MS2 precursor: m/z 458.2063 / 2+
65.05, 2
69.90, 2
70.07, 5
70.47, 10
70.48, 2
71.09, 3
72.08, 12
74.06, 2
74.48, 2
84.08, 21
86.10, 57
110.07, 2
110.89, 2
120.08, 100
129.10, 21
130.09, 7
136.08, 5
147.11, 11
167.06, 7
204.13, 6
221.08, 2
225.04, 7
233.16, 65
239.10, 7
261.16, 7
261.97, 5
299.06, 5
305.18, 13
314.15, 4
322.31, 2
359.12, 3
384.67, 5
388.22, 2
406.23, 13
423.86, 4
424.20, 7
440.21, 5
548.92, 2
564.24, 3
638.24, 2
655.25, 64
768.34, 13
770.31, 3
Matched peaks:
immonium V	72.08
immonium K-NH3	84.08
immonium F	120.08
y1-H2O	129.10
y1-NH3	130.09
y1	147.11
y2	261.16
y6^2+	384.67
b5-NH3	638.24
b5	655.25
y6	768.34
Putative peptide: FM(+15.99)NVM(+15.99)NK
Probability correct: 85%
Not ruled out: none
Monoisotopic mass: 914.3990 Da | Intensity explained: 50% | From protein: Uncharacterized protein (BKM63_12560, A0A1J7CNX9) | Protein positions: 87-93 | Taxon: Flavobacterium johnsoniae | Measured neutral mass: 914.398 Da

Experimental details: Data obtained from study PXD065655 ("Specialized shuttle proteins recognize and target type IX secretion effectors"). The sample was taken from Flavobacterium johnsoniae. The sample: strain: CJ1827 (streptomycin-resistant derivative of ATCC 17061); material: cell lysate; medium: Casitone Yeast Extract (CYE); extract: anti-GFP co-immunoprecipitation after DSSO cross-linking. Cleaved with trypsin. Instrument for these spectra: Q Exactive Plus. The software merged each recognised isotope cluster into one peak at charge 1.